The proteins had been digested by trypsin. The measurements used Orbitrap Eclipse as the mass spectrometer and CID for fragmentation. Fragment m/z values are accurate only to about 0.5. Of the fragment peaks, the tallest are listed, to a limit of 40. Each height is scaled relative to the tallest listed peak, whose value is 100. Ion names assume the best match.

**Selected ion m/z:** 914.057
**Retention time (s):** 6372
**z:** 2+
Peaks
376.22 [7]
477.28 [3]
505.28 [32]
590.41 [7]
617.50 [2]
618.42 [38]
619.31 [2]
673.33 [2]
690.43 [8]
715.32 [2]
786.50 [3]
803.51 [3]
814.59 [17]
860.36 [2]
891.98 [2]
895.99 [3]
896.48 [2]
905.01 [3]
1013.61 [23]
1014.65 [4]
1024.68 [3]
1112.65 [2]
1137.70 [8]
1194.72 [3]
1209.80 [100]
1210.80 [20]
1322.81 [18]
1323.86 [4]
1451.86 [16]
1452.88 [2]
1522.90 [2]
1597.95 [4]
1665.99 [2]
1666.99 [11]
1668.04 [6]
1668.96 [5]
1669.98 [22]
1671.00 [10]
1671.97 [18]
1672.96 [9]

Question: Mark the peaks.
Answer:
| m/z | ion |
|---|---|
| 1209.80 | y11+ |
| 618.42 | b3+ |
| 505.28 | b2+ |
| 1013.61 | y9+ |
| 1210.80 | y11+ 13C |
| 1322.81 | y12+ |
| 814.59 | b5+ |
| 1451.86 | y13+ |
| 1137.70 | b8+ |
| 690.43 | y6+ |
| 376.22 | b1+ |
| 590.41 | a3+ |
| 1323.86 | y12+ 13C |
| 1014.65 | y9+ 13C |
| 1194.72 | b9+ |
| 905.01 | prec-H2O++ |
| 803.51 | y7+ |
| 1024.68 | b7+ |
| 477.28 | a2+ |
| 1452.88 | y13+ 13C |
| 619.31 | b3+ 13C |
| 673.33 | y6-NH3+ |
| 1112.65 | y10+ |

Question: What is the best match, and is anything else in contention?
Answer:
1) (tmtpro)-AEIPVPLLGPFLTR, 99%